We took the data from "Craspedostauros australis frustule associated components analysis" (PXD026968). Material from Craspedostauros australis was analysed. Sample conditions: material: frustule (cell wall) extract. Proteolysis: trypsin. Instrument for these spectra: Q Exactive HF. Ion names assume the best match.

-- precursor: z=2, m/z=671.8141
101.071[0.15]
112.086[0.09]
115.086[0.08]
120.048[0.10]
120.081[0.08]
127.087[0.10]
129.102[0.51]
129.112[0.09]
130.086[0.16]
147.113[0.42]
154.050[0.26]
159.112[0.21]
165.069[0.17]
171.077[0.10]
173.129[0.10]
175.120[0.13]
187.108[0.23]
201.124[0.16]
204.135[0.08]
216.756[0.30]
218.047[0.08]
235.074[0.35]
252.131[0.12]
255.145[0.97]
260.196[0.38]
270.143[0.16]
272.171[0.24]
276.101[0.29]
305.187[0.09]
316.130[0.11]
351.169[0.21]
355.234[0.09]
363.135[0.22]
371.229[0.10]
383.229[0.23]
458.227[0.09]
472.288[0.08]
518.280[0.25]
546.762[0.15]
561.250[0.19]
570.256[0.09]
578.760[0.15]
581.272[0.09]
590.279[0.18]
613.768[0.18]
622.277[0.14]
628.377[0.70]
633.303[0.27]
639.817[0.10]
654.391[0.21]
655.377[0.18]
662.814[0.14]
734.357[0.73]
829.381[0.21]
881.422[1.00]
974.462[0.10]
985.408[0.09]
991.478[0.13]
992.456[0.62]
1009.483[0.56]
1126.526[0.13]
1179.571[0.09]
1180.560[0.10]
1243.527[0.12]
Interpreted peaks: 147.113 y1 | 260.196 y2 | 518.280 y4 | 633.303 y5 | 734.357 y6 | 881.422 y7 | 1009.483 y8 | 578.760 y9++ | 622.277 y10++ | 187.108 b2 | 129.102 y1-H2O | 130.086 y1-NH3 | 371.229 y3-H2O | 991.478 y8-H2O | 992.456 y8-NH3 | 546.762 y9-CH4SO++ | 570.256 y9-NH3++ | 590.279 y10-CH4SO++ | 613.768 y10-NH3++ | 270.143 b3-CH4SO | 316.130 b3-H2O | 159.112 a2 | 639.817 prec-CH4SO++ | 662.814 prec-H2O++ | 235.074 internal SM[+15.9949] | 276.101 internal M[+15.9949]Q | 363.135 internal SM[+15.9949]Q | 101.071 Q immonium | 120.081 F immonium
Top hit: VSM[+15.9949]QFTDEELK
Confidence: confident
Runners-up: none
PTMs: oxidation on M3
Precursor error: +1.1 ppm
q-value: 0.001
Protein: ABC transporter domain-containing protein (CAUS1442_LOCUS6979, A0A7R9ZNJ1)
Location: 216-226
Species: Craspedostauros australis
Order taken from the database: none